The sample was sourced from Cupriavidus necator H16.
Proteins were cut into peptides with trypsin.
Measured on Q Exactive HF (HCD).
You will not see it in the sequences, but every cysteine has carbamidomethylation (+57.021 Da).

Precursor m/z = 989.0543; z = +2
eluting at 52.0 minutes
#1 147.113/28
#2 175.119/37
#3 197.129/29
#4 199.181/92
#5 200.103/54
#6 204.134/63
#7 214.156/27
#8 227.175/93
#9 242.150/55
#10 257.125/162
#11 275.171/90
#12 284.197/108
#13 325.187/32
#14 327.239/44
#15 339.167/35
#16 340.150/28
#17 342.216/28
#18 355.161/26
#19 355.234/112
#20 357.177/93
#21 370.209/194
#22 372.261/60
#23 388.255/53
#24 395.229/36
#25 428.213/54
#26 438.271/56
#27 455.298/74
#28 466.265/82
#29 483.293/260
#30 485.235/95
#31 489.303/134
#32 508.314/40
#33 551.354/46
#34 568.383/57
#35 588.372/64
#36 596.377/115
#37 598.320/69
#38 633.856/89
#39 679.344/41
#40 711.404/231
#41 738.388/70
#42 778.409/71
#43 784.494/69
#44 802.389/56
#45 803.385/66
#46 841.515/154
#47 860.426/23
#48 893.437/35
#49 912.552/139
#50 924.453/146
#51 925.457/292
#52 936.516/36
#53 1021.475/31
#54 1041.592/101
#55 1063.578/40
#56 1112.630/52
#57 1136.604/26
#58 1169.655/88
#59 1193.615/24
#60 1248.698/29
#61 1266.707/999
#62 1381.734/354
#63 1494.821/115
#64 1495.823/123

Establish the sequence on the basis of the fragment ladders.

The 2+ precursor at m/z 989.0543 corresponds to a neutral mass of 1976.094 Da.

y series, C-terminal end first, starting from the mass of water plus a proton (19.018):
y1 147.113: +128.095 = K
y2 204.134: +57.021 = G
y3 275.171: +71.037 = A
y4 388.255: +113.084 = L/I
y5 489.303: +101.048 = T
y6 588.372: +99.069 = V
y8 784.494: +196.122 = a gap that may be P + V (this step gives no order)
y9 841.515: +57.021 = G
y10 912.552: +71.037 = A
y11 1041.592: +129.040 = E
y12 1112.630: +71.038 = A
y13 1169.655: +57.025 = G
y14 1266.707: +97.052 = P
y15 1381.734: +115.027 = D
y16 1494.821: +113.087 = L/I
Beyond the last y ion, up to the whole peptide (MH+): 482.28 = an unread stretch

In the b series, reading runs from the N-terminus and begins at a proton (1.007):
b2 227.175: +226.168 = maybe L/I + L/I
b3 284.197: +57.022 = G
b4 355.234: +71.037 = A
b5 483.293: +128.059 = Q
b6 596.377: +113.084 = L/I
b7 711.404: +115.027 = D
b? 936.516: +225.112 = a gap that may be P + Q (this step gives no order)
b? 1136.604: +200.088 = a gap that may be A + E (this step gives no order)
b? 1193.615: +57.011 = G

What the steps support is [226.168]GAQLDPGAEAG[196.122]VTLAGK; they leave the rest open. Mass does not tell L from I, so L stands for either.

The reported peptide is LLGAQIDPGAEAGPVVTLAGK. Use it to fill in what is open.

The gap of 226.168 is LL, calculated 226.168.
The gap of 196.122 is PV, calculated 196.121.
Total: 1976.094 Da calculated, 1976.094 Da from the precursor.

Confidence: 99%
Identified fragments:
1266.71	y14+
1381.73	y15+
483.29	b5+
711.40	b7+
370.21	internal LGAQ
257.13	internal GAQ
841.52	y9+
912.55	y10+
489.30	y5+
1495.82	y16+ M+1
596.38	b6+
1494.82	y16+
355.23	b4+
284.20	b3+
1041.59	y11+
357.18	internal QID
227.18	b2+
199.18	a2+
275.17	y3+
633.86	y14++
1169.66	y13+
466.27	b5-NH3+
455.30	a5+
784.49	y8+
588.37	y6+
204.13	y2+
568.38	a6+
242.15	internal QI
200.10	internal AQ
428.21	internal AQID
388.26	y4+
1112.63	y12+
327.24	a4+
936.52	b10+
325.19	internal AGPV
197.13	internal PV
1248.70	y14-H2O+
147.11	y1+
214.16	internal QI-CO
355.16	internal PGAE
1136.60	b12+
1193.62	b13+